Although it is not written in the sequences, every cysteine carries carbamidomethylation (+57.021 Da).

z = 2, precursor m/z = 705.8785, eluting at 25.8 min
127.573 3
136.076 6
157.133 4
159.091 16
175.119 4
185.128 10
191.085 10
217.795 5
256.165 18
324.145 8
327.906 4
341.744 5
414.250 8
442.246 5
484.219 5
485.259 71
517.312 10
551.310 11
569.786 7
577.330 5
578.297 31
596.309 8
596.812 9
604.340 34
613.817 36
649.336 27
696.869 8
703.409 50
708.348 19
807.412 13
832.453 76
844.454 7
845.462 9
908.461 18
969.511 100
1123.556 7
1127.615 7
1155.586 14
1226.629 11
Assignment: IAAWHEVSGATIR
Chance of being right: 99%
PTMs: none | Molecular formula: C63H99N19O18 | Theoretical neutral mass: 1409.7415 Da | Intensity explained: 84% | Backbone bonds with an ion: 10 of 12 | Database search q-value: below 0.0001 | Order taken from the database: G9-T11
Assignments:
| m/z | ion |
|---|---|
| 157.133 | a2 |
| 159.091 | imm(W) |
| 175.119 | y1 |
| 185.128 | b2 |
| 256.165 | b3 |
| 324.145 | internal WH |
| 414.250 | a4 |
| 442.246 | b4 |
| 485.259 | y9(2+) |
| 517.312 | y5 |
| 569.786 | y10-NH3(2+) |
| 578.297 | y10(2+) |
| 604.340 | y6 |
| 613.817 | y11(2+) |
| 649.336 | y12(2+) |
| 696.869 | p-H2O(2+) |
| 703.409 | y7 |
| 708.348 | b6 |
| 807.412 | b7 |
| 832.453 | y8 |
| 969.511 | y9 |
| 1123.556 | b11 |
| 1155.586 | y10 |
| 1226.629 | y11 |

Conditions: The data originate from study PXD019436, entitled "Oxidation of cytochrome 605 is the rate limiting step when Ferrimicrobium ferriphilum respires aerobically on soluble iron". The sample was prepared from Ferrimicrobium acidiphilum DSM 19497. Sample details: strain: DSM 19497; material: cells. Cleavage enzyme: trypsin. Acquisition: HCD on Orbitrap Fusion.